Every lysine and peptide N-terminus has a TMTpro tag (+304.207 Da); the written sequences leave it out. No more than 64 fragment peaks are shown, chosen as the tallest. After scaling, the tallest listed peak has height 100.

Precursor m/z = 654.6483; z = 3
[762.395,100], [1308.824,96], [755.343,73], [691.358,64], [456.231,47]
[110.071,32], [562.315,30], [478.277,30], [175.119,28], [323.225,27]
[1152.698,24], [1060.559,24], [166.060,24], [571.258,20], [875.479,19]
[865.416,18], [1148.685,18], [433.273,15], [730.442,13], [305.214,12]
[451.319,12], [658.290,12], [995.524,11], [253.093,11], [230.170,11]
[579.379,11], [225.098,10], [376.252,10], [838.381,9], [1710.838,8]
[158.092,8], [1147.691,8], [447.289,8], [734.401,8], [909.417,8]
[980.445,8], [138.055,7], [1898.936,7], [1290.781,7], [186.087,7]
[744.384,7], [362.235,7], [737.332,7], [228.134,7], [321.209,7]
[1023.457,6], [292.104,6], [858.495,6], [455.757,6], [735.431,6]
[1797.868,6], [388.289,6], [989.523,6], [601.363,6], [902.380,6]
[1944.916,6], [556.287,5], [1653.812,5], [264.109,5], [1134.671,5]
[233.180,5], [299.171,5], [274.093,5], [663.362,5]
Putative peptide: AADEALNAM[Oxidation]PSN[Deamidated]GSHR
Match confidence: 0.99
Chemical formula: C73[13C]7H129N23[15N]2O30S; Error: -0.1 ppm; From protein: Stromal interaction molecule 1 (Stim1, P70302); Residues: 543-558; Taxon: Mus musculus; Measured neutral mass: 1960.923 Da; Stretches of unproven order: G13-H15
Fragment ions:
110.071	Imm-H
158.092	y1-NH3
175.119	y1
186.087	int NA
225.098	int SH
228.134	int LN
299.171	int ALN
305.214	cleaved tag
376.252	b1
447.289	b2
456.231	y4
562.315	b3
571.258	y5
658.290	y6
663.362	a4
691.358	b4
734.401	a5
737.332	y7-H2O
744.384	b5-H2O
755.343	y7
762.395	b5
838.381	y8-CH4SO
875.479	b6
902.380	y8
909.417	y9-CH4SO
989.523	b7
1023.457	y10-CH4SO
1060.559	b8

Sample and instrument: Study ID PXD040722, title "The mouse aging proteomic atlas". Taxonomy: Mus musculus. Conditions of this sample: strain: C57BL/6J; genotype: wild type; mixed in run: ages 6, 15, 24 and 30 months. Protease: trypsin. What were the spectra measured on? Orbitrap Fusion Lumos.